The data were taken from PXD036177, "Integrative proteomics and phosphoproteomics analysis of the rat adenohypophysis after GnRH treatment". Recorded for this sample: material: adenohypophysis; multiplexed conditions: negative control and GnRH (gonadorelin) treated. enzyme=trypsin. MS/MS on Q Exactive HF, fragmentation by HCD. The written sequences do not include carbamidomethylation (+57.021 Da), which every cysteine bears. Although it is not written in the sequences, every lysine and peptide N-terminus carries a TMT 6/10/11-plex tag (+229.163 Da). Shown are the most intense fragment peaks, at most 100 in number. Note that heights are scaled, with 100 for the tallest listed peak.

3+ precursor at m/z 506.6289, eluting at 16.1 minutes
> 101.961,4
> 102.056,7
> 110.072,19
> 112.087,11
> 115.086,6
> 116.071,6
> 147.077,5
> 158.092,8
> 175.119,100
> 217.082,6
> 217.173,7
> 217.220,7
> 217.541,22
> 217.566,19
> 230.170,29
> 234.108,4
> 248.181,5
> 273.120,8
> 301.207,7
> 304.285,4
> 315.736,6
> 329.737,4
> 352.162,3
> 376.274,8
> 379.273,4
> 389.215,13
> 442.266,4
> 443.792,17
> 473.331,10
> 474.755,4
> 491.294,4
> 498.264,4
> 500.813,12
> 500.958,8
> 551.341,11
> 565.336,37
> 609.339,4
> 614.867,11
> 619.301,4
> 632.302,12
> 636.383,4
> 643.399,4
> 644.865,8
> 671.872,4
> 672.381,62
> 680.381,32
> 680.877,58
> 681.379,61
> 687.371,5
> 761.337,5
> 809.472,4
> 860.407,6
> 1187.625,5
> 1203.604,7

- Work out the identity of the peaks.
  175.119 (y1+); 672.381 (b8++); 565.336 (b6++); 230.170 (whole tag); 443.792 (b4++); 389.215 (y3+); 500.813 (b5++); 632.302 (y5+); 112.087 (Imm-R-NH3); 614.867 (b7++); 158.092 (y1-NH3+); 500.958 (precursor-NH3+++); 273.120 (y2-NH3+); 102.056 (Imm-E); 301.207 (b1+); 860.407 (y7+); 761.337 (y6+); 379.273 (b3++); 609.339 (y8++); 329.737 (b2++)

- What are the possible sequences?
  AKVENEVDR (prob. 99%)

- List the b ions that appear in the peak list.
  b1, b2, b3, b4, b5, b6, b7 and b8.

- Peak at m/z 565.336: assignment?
  The peak at m/z 565.336 is the ion b6++, which here means the first 6 residues (AKVENE), charge 2+.

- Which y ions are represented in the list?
  y1, y3, y5, y6, y7 and y8.

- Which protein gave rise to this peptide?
  Tetraspanin (Tspan3, F7F5Z9), residues 109 to 117.